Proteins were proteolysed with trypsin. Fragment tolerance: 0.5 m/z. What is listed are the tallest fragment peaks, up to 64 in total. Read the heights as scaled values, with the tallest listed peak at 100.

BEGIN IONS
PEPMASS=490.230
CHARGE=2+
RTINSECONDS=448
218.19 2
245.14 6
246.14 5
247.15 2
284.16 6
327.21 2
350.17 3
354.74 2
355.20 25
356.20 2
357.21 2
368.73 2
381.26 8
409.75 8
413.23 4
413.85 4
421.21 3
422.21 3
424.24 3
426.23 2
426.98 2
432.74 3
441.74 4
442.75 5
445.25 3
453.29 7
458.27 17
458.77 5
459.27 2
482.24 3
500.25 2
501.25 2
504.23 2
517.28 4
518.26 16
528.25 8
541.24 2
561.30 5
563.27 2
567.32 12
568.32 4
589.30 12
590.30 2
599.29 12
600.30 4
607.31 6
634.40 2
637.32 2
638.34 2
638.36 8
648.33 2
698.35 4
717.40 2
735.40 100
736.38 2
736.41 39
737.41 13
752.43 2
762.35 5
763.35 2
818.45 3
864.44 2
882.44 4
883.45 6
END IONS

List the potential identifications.
PM[Oxidation]PADAYAK [99%]

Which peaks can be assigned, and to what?
735.40 -> y7+; 599.29 -> b6+; 567.32 -> y5+; 381.26 -> y3+; 638.36 -> y6+; 528.25 -> b5+; 245.14 -> b2+; 284.16 -> y5++; 762.35 -> b7+; 568.32 -> y5+ M+1; 413.23 -> b4+; 441.74 -> y8++; 600.30 -> b6+ M+1; 882.44 -> y8+; 218.19 -> y2+; 717.40 -> y7-H2O+; 736.38 -> y7+ M+1; 763.35 -> b7+ M+1; 864.44 -> y8-H2O+

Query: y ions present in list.
y2, y3, y5, y6, y7 and y8.

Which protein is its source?
NADPH-dependent 1-acyldihydroxyacetone phosphate reductase (AYR1, P40471), residues 227 to 235.

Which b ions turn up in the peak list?
b2, b4, b5, b6 and b7.

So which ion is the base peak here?
It is y7+ at m/z 735.40: the last 7 residues (PADAYAK), charge 1+.